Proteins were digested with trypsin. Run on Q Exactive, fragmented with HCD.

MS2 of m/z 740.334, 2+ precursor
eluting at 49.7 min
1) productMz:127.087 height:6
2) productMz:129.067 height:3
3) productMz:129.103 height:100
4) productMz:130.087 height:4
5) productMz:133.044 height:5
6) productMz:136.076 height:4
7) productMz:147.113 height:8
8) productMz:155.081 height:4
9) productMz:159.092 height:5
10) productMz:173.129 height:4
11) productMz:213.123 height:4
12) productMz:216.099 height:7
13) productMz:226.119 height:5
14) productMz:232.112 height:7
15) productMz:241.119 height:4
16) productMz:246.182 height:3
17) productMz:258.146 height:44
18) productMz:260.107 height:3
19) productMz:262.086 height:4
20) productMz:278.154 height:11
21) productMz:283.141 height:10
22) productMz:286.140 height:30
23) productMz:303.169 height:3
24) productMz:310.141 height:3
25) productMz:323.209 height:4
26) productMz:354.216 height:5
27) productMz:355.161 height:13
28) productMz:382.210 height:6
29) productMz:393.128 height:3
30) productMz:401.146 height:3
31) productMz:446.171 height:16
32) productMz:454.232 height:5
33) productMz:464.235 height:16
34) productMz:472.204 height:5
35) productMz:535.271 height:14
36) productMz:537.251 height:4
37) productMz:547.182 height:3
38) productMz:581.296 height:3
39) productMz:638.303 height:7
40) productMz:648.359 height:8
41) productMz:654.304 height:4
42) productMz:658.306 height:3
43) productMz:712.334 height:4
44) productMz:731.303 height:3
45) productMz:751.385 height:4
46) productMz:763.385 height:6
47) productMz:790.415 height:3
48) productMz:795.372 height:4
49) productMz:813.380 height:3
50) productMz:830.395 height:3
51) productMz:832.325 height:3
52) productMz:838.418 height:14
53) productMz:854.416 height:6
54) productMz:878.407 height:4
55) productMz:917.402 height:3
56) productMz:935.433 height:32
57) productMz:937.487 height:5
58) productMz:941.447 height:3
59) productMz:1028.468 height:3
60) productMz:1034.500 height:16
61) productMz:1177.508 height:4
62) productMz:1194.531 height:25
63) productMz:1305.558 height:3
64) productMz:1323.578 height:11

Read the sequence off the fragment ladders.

Precursor m/z = 740.334, charge = 2+, neutral mass = 1478.653 Da.

Series: y; read from: C-terminus; start: water plus a proton (19.018):
y1 147.113: +128.095 = K
y2 278.154: +131.041 = M
y3 464.235: +186.081 = W
y4 535.271: +71.036 = A
y5 648.359: +113.088 = L/I
y6 763.385: +115.026 = D
y7 878.407: +115.022 = D
y8 935.433: +57.026 = G
y9 1034.500: +99.067 = V
y10 1194.531: +160.031 = C(+57.02)
y11 1323.578: +129.047 = E
From the final y ion to the full peptide (MH+): 156.08 = V with the terminal +57.02

b-ion series, N-terminus onward, starting at 1.007 (a proton):
b2 286.140: +285.133 = possibly E + R, or V + W
b3 446.171: +160.031 = C(+57.02)
b(n) 832.325: +386.154 = a stretch that the mass alone does not identify

Result: (+57.02)-VEC(+57.02)VGDDIAWMK, 1478.653 Da (calculated). Note that the steps do not separate L from I.

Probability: 85%
Ion assignments: 147.113 [y1 +K], 278.154 [y2 +M], 464.235 [y3 +W], 535.271 [y4 +A], 648.359 [y5 +I], 763.385 [y6 +D], 878.407 [y7 +D], 935.433 [y8 +G], 1034.500 [y9 +V], 1194.531 [y10 +C(+57.02)], 1323.578 [y11 +E], 286.140 [b2 +(+57.02)-VE], 446.171 [b3 +C(+57.02)], 832.325 [b7], 130.087 [y1-NH3], 1177.508 [y10-NH3], 1305.558 [y11-H2O], 129.103 [a1], 258.146 [a2], 232.112 [int. C(+57.02)V-CO], 260.107 [int. C(+57.02)V], 133.044 [imm(C(cam))], 159.092 [imm(W)]